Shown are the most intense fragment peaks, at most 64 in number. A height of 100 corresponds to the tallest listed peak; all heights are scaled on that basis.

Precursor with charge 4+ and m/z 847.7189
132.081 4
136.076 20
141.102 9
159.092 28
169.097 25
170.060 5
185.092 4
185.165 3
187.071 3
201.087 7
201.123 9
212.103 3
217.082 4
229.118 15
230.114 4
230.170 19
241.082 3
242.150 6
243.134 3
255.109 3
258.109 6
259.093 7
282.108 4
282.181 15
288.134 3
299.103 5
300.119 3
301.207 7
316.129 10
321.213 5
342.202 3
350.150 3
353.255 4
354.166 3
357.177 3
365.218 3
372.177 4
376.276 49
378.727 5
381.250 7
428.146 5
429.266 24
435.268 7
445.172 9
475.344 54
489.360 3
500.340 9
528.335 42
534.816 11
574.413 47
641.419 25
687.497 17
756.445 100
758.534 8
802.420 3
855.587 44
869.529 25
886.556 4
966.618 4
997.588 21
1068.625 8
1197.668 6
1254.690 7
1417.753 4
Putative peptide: (+229.16)-AQVIDLQAEGYWEELLDTTQPAIVVK(+229.16)
Match probability: 99%
Intensity explained: 90%
Cleavages seen: 17 of 25
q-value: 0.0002
From protein: F-box only protein 2 (FBXO2, Q9UK22)
Taxon: Homo sapiens
Observed mass: 3386.846 Da
Stretches of unproven order: W12-Q20
Ion assignments:
imm Y: 136.076
PA-CO internal: 141.102
imm W: 159.092
PA internal: 169.097
EG internal: 187.071
AE internal: 201.087
ID-CO internal: 201.123
TQ-H2O internal: 212.103
DT internal: 217.082
ID internal: 229.118
TQ internal: 230.114
tag ion: 230.170
EE-H2O internal: 241.082
LQ internal: 242.150
EL internal: 243.134
AEG internal: 258.109
EE internal: 259.093
PAI internal: 282.181
WE-CO internal: 288.134
b_1: 301.207
WE internal: 316.129
IDL internal: 342.202
YW internal: 350.150
EEL-H2O internal: 354.166
DLQ internal: 357.177
EEL internal: 372.177
y_1: 376.276
PAIV internal: 381.250
b_2: 429.266
WEE internal: 445.172
y_2: 475.344
a_3: 500.340
b_3: 528.335
y_3: 574.413
b_4: 641.419
y_4: 687.497
b_5: 756.445
y_5: 758.534
y_6: 855.587
b_6: 869.529
y_7-NH3: 966.618
b_7: 997.588
b_8: 1068.625
b_9: 1197.668
b_10: 1254.690
b_11: 1417.753

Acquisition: Origin (species): Homo sapiens. Proteolytic enzyme: trypsin. These are HCD spectra acquired on Q Exactive HF.